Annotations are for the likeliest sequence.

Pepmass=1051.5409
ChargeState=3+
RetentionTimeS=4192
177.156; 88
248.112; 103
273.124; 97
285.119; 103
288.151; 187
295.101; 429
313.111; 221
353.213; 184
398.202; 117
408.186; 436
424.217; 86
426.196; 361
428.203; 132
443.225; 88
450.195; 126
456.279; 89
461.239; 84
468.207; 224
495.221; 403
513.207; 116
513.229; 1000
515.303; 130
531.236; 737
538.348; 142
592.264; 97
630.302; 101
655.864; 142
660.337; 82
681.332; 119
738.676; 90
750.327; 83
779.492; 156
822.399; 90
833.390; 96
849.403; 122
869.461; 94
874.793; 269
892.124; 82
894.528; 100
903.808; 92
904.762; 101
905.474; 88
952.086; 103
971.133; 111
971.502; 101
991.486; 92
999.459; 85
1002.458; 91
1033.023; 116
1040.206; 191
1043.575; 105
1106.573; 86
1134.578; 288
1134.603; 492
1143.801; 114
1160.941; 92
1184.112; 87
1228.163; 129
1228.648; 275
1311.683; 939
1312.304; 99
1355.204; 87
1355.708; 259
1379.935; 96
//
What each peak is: b3-H2O = 313.111, b4-H2O = 426.196, b5-H2O = 513.229, b5 = 531.236, y4 = 538.348, b7-H2O = 681.332, y7 = 779.492, y8 = 894.528, y22^2 = 1134.603, y23^2 = 1184.112, y26^2 = 1311.683, y27^2 = 1355.204, y27^2 13C = 1355.708
What it could be:
1) (+57.02)-EGSLSPASVGSDTLSDLGISSLQDGLALHIR	very low, 25%
2) E(+57.02)GSLSPASVGSDTLSDLGISSLQDGLALHIR	very low, 5%
The fragments leave the site open.
Precursor neutral mass: 3151.601 Da

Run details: The sample analysed here came from Homo sapiens. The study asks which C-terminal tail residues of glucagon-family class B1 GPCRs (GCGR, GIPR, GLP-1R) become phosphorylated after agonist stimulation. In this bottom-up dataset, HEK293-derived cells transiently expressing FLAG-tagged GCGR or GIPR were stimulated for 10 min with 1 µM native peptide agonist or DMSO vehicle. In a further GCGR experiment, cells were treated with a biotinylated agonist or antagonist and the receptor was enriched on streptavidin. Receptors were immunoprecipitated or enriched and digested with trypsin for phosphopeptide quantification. Sample conditions: strain: FreeStyle 293-F; material: cells; treatment: biotinylated GCGR agonist; dose: 1 µM; time: 10 min. The proteins were cleaved with trypsin.